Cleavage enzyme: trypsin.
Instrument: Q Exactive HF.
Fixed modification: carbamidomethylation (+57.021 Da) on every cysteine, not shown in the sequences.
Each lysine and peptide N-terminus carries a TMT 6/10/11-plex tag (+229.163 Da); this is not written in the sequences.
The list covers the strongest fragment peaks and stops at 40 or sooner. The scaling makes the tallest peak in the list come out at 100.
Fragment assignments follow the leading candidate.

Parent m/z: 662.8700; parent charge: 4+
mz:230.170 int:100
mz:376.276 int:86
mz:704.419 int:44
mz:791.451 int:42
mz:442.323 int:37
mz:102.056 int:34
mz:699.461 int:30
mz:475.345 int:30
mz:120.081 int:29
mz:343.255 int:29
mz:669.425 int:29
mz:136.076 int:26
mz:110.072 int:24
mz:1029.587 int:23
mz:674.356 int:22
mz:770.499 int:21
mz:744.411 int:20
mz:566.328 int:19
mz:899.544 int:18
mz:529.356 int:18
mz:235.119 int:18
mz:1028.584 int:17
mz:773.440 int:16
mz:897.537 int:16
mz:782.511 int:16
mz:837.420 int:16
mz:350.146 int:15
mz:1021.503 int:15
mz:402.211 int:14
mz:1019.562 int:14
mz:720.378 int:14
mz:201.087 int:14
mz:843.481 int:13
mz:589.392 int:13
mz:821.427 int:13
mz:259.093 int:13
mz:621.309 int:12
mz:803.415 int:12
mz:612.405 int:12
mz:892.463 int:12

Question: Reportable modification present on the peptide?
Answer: No.

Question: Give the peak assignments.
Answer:
102.06  immonium E
110.07  immonium H
120.08  immonium F
201.09  int(EA)
230.17  tag ion
235.12  int(PH)
343.26  b1
350.15  int(PHD)
376.28  y1
442.32  b2
475.35  y2
566.33  y8++
589.39  b3
612.41  y3
669.43  y4
704.42  b4
773.44  b5-H2O
782.51  y5
791.45  b5
897.54  y6
1019.56  b7

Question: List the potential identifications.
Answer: IVFDSIDNLEAAPHDIGHVK 0.99